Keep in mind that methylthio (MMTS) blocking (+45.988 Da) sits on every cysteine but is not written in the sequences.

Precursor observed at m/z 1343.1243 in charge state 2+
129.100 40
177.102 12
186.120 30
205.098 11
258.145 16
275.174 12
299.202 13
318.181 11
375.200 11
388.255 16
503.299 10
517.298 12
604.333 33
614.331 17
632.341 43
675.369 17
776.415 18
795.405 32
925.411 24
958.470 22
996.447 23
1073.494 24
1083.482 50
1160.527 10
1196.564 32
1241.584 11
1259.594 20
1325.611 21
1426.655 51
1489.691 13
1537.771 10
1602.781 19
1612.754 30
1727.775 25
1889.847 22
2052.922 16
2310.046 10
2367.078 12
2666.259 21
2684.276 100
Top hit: GFLGKEYYDSVTELSACTASELQK
Certainty: 0.99
Formula: C117H181N27O41S2 | Monoisotopic mass: 2684.2350 Da | Mass error: -0.3 ppm | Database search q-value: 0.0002 | Measured neutral mass: 2684.234 Da | Order taken from the database: G1-F2, Q23-K24
Ions assigned: {"1426.655": "y_13", "1083.482": "y_10", "632.341": "b_6", "604.333": "y_5", "795.405": "b_7", "1196.564": "y_11", "1612.754": "y_15", "1727.775": "y_16", "925.411": "y_8", "1073.494": "b_9", "996.447": "y_9", "958.470": "b_8", "1325.611": "y_12", "1259.594": "b_11", "1602.781": "b_14", "776.415": "y_7", "614.331": "b_6-H2O", "675.369": "y_6", "388.255": "y_3", "258.145": "y_2-NH3", "1489.691": "b_13", "275.174": "y_2", "517.298": "y_4", "177.102": "a_2", "1241.584": "b_11-H2O", "205.098": "b_2", "375.200": "b_4", "318.181": "b_3", "1160.527": "b_10", "503.299": "b_5"}

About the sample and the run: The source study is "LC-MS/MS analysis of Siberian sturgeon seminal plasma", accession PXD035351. The sample analysed here came from Acipenser baerii. Sample conditions: material: seminal plasma; treatment: LH-RH injection. enzyme=trypsin. Spectrometer: Orbitrap Exploris 480.